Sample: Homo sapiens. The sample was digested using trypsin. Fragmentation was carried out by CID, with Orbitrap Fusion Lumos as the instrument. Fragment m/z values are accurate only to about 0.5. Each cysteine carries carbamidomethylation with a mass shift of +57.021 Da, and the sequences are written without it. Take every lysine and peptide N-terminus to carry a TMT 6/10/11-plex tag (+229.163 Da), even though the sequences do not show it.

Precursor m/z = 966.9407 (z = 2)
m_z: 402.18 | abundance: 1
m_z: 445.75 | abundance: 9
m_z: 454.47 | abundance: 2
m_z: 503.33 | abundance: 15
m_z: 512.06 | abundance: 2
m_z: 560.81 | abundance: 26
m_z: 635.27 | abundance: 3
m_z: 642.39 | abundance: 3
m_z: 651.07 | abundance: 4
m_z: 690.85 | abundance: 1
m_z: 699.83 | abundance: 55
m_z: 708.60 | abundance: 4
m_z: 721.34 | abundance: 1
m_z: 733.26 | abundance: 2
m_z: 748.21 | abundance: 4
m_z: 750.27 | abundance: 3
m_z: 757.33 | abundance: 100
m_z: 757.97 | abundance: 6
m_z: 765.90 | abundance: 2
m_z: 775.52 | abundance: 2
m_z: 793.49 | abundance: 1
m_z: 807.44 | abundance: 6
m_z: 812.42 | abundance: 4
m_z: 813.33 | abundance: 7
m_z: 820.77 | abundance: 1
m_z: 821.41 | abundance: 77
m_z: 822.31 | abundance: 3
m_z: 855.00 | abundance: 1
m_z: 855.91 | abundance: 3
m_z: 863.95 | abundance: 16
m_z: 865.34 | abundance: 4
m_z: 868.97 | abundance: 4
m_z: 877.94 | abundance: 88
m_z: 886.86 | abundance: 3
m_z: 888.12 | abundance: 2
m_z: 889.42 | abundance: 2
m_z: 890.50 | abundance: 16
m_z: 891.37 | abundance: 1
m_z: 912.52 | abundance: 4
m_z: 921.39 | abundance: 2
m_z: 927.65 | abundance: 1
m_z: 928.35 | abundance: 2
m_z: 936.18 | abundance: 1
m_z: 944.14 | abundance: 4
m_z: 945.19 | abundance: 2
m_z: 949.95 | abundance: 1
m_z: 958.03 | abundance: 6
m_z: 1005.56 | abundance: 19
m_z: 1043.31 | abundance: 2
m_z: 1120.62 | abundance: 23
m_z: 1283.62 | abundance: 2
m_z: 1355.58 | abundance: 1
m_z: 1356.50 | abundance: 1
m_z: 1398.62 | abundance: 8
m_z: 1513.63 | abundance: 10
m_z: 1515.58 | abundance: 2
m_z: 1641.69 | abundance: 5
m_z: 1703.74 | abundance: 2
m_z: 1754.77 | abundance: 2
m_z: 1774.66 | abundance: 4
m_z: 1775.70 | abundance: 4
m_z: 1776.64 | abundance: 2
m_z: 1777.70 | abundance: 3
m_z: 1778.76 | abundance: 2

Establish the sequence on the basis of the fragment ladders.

Precursor at m/z 966.9407 and 2+, hence neutral mass 1931.867 Da.

b ladder from the N-terminus, baseline proton = 1.007:
b 775.52: +774.51 = an unread stretch
b 890.50: +114.98 = D
b 1005.56: +115.06 = D
b 1120.62: +115.06 = D
b 1283.62: +163.00 = Y
b 1398.62: +115.00 = D
b 1513.63: +115.01 = D
b 1641.69: +128.06 = Q
b 1754.77: +113.08 = L/I
Delta (MH+ - H2O - last b): 160.09 = C(+57.02)

These singly charged ions give only part of the sequence: {774.51}DDDYDDQLC. I and L are not distinguished.

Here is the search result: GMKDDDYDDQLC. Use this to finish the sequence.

(tmt)-GMK(tmt) accounts for the 774.51 gap (calc. 774.483).
The peptide's calculated mass is 1931.865 Da.

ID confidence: 99%
Assignments:
813.33 → y6
928.35 → y7
775.52 → b3
890.50 → b4
1005.56 → b5
1120.62 → b6
560.81 → b6++
1283.62 → b7
642.39 → b7++
1398.62 → b8
699.83 → b8++
1513.63 → b9
1641.69 → b10
821.41 → b10++
1754.77 → b11
877.94 → b11++
402.18 → y3-H2O
757.33 → b9++ or b3-H2O
958.03 → p-H2O++
891.37 → b4 13C